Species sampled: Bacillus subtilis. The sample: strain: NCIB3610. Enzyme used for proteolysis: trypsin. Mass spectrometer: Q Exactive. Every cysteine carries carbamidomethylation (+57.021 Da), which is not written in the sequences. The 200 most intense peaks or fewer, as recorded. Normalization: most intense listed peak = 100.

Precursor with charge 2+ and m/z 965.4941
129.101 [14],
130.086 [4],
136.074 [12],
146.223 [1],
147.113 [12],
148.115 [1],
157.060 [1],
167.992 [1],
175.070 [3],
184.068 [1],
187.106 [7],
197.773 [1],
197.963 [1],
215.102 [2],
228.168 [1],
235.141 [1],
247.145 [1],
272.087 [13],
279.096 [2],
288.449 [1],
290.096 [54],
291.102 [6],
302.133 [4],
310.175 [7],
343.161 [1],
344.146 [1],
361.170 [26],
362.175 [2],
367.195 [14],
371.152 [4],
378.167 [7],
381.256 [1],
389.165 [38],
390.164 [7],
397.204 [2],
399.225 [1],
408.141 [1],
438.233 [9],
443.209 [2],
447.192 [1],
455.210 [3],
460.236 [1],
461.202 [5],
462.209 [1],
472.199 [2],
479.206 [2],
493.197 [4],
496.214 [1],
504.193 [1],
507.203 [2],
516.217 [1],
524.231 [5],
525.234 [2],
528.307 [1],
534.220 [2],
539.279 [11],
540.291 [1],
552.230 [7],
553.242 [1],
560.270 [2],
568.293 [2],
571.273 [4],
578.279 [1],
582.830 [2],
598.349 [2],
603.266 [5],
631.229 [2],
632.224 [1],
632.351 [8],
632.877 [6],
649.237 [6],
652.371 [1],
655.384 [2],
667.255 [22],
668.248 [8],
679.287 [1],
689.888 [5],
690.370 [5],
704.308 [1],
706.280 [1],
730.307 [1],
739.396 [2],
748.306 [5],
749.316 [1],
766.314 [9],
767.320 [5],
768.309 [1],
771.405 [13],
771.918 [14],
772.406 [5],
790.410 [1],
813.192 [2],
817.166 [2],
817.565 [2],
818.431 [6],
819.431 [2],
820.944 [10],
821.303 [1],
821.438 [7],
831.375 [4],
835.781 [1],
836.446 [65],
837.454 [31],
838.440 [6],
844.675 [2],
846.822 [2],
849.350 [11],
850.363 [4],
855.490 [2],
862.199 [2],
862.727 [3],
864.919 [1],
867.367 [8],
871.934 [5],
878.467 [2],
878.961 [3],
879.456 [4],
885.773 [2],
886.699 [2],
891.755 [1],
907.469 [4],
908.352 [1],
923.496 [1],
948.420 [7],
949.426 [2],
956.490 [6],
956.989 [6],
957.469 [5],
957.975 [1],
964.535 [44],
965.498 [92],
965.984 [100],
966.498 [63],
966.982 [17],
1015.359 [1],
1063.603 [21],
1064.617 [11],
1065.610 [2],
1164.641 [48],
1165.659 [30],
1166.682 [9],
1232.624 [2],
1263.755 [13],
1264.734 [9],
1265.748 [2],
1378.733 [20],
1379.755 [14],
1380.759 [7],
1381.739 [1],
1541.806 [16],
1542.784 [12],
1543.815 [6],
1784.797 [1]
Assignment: SSDVYDVTVKPSITAGYK
Est. probability: 0.99
Mods: none | Chemical formula: C86H136N20O30 | Monoisotopic mass: 1928.9731 Da | Error: +0.3 ppm | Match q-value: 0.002 | Source protein: Bacillopeptidase F (bpr, P16397) | Taxon: Bacillus subtilis | Measured neutral mass: 1928.974 Da | Peptide ends: one end was not made by the enzyme | Order taken from the database: V9-K10
Ion assignments: 129.101 y1-H2O, 130.086 y1-NH3, 136.074 imm Y, 147.113 y1, 148.115 y1 isotope, 157.060 b2-H2O, 175.070 b2, 187.106 int DV-CO, 215.102 int DV, 228.168 int VK, 272.087 b3-H2O, 279.096 int YD, 290.096 b3, 291.102 b3 isotope, 302.133 int SDV, 310.175 y2, 361.170 a4, 362.175 a4 isotope, 367.195 y3, 371.152 b4-H2O, 378.167 int DVY, 389.165 b4, 399.225 int PSIT, 438.233 y4, 524.231 a5, 525.234 a5 isotope, 534.220 b5-H2O, 539.279 y5, 552.230 b5, 582.830 y11++, 649.237 b6-H2O, 652.371 y6, 667.255 b6, 689.888 y13++, 739.396 y7, 748.306 b7-H2O, 766.314 b7, 767.320 b7 isotope, 771.405 y14++, 818.431 y8-H2O, 819.431 y8-H2O isotope, 820.944 y15++, 836.446 y8, 837.454 y8 isotope, 849.350 b8-H2O, 867.367 b8, 878.467 y16++, 878.961 y16++ isotope, 879.456 y16++ 2nd isotope, 948.420 b9-H2O, 949.426 b9-H2O isotope, 956.490 precursor-H2O++, 956.989 precursor-H2O++ isotope, 1063.603 y10, 1164.641 y11, 1378.733 y13, 1541.806 y14